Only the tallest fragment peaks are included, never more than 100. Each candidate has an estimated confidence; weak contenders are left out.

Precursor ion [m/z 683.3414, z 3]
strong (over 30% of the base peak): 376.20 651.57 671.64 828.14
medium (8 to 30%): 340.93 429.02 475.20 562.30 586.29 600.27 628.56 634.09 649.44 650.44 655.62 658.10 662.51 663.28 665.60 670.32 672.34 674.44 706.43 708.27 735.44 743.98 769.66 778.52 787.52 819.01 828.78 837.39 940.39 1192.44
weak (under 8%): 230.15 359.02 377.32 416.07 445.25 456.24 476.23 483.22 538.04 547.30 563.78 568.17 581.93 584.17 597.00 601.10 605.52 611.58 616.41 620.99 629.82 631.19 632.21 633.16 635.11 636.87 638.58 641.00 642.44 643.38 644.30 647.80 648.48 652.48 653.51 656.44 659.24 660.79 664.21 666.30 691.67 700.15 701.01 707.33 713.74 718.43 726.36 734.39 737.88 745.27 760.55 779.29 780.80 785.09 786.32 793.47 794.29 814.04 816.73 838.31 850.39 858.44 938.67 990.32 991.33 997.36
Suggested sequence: (tmt)-SQGGM(ox)SFGSGGGSGSSVK(tmt)
Conf.: almost certain
Mods: a TMT 6/10/11-plex tag on the N-terminus, oxidation on M5 and a TMT 6/10/11-plex tag on K18; Formula: C78[13C]8H140N22[15N]2O31S; Monoisotopic mass: 2047.0046 Da; Mass error: -1.1 ppm; Share of listed intensity explained: 33%; Bond coverage: 9 of 17; Protein match: Keratin, type II cytoskeletal 5 (Krt5, Q922U2); Position in protein: 549-566; Cleavage: one end was not made by the enzyme; Order not fixed by the main ion series: S1-Q2, G3-F7, S9-G11, G12-S13
Marked peaks: 376.20 is y1 | 377.32 is y1 13C | 445.25 is b2 | 475.20 is y2 | 476.23 is y2 13C | 562.30 is y3 | 600.27 is b11 2+ | 628.56 is y12 2+ or b12 2+ | 649.44 is y4 | 671.64 is y13 2+ or b13 2+ | 706.43 is y5 | 707.33 is y5 13C | 743.98 is b15 2+ | 778.52 is b16-H2O 2+ | 787.52 is b16 2+ | 828.14 is b17-H2O 2+ | 850.39 is y7 | 940.39 is b7 | 997.36 is b8

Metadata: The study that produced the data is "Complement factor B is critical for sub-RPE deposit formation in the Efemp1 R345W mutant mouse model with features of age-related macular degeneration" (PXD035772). Sample source (organism): Mus musculus. The enzyme used for digestion was trypsin. Instrument = Orbitrap Fusion Lumos; fragmentation = CID. Low-resolution MS/MS; allow 0.5 m/z on fragment masses.